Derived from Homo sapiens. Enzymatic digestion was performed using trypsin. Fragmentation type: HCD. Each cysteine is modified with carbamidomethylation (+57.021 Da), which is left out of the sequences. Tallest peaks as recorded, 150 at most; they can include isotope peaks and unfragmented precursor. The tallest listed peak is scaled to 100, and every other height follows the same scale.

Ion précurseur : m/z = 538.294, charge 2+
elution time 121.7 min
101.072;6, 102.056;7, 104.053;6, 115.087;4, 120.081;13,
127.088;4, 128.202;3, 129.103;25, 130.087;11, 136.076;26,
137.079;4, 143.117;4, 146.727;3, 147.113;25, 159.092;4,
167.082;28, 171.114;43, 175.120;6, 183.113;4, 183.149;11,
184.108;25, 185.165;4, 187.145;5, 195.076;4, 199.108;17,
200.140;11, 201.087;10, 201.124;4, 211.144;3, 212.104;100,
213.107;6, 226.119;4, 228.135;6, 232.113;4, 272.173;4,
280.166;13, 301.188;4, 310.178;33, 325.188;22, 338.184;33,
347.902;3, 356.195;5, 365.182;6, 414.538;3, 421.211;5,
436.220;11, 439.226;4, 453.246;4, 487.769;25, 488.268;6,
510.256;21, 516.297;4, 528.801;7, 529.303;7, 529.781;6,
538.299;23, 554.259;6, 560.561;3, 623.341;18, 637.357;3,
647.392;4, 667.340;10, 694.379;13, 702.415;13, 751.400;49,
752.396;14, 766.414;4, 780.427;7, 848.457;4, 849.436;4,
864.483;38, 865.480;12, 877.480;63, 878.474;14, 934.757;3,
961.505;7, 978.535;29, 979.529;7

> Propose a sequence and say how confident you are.
* PNLGAIAEYK - near certain

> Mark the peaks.
E immonium at 102.06, y1-H2O at 129.10, y1-NH3 at 130.09, Y immonium at 136.08, Y immonium iso1 at 137.08, internal-LG-CO at 143.12, y1 at 147.11, internal-LG at 171.11, a2 at 184.11, b2-NH3 at 195.08, internal-NL-CO at 200.14, internal-AE at 201.09, b2 at 212.10, b2 iso1 at 213.11, internal-NL at 228.14, y2 at 310.18, b3 at 325.19, internal-NLGA at 356.20, b4-NH3 at 365.18, y3-H2O at 421.21, b5-NH3 at 436.22, y3 at 439.23, b5 at 453.25, y4 at 510.26, prec-NH3++ at 529.78, y5 at 623.34, y6 at 694.38, y7 at 751.40, b8 at 766.41, y8 at 864.48, y8 iso1 at 865.48, y9-NH3 at 961.51, y9 at 978.54